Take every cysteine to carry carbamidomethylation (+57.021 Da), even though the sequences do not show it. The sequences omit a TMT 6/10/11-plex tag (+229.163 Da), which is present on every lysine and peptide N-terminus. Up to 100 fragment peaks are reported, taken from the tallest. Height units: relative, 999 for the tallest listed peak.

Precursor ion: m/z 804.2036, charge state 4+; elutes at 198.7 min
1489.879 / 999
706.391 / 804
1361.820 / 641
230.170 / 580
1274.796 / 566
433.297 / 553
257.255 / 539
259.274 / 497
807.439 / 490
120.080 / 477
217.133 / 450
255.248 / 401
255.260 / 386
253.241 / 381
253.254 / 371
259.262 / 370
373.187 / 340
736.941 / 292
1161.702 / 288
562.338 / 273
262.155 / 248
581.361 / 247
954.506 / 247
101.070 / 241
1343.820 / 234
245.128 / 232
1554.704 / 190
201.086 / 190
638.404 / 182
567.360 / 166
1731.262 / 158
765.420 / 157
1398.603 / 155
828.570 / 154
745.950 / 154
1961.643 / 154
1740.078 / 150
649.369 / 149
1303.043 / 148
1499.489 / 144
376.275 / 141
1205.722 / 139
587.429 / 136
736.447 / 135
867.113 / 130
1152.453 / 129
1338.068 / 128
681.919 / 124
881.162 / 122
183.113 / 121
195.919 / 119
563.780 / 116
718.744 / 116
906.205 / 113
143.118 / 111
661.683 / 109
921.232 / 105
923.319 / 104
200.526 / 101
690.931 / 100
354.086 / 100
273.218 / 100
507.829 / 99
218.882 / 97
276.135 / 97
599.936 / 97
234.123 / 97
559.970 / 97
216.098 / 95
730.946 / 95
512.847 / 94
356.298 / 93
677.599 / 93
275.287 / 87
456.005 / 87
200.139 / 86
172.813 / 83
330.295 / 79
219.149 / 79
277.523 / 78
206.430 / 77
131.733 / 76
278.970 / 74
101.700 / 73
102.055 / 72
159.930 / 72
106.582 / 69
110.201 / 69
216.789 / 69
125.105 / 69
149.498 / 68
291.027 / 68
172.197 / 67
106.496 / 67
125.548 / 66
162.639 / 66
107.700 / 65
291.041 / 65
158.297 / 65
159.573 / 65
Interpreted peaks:
y1 +K: 376.28
y2 +G: 433.30
y3 +E: 562.34
y4 +S: 649.37
y5 +G: 706.39
y6 +T: 807.44
y7 +F: 954.51
b1 +K: 587.43
b3 +IQ: 828.57
b4^2+ +W: 507.83
b5 +F: 1161.70
b5^2+: 581.36
b6 +L: 1274.80
b7 +S: 1361.82
b8 +Q: 1489.88
b7-H2O: 1343.82
b8-H2O^2+: 736.45
b8-NH3^2+: 736.94
QPF internal: 373.19
immonium Q: 101.07
immonium E: 102.06
immonium F: 120.08
cleaved tag: 230.17
Possible peptides:
#1 KIQWFLSQPFQVAEVFTGSEGK | 0.99
PTMs: only the fixed ones
Formula: C143[13C]12H236N31[15N]3O39
Error: +0.3 ppm
Explained intensity: 43%
Observed mass: 3212.785 Da
Order not fixed by the main ion series: I2-Q3, P9-V15

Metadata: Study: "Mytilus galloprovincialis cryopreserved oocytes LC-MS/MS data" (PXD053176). Material from Mytilus galloprovincialis was analysed. The sample: material: oocytes; multiplexed conditions: seawater control, DMSO 1.5 M, ethylene glycol 1.5 M, each cryoprotectant with flash freezing or monitored slow freezing; fraction: 8. Proteolysis: trypsin. The instrument was LTQ Orbitrap Elite.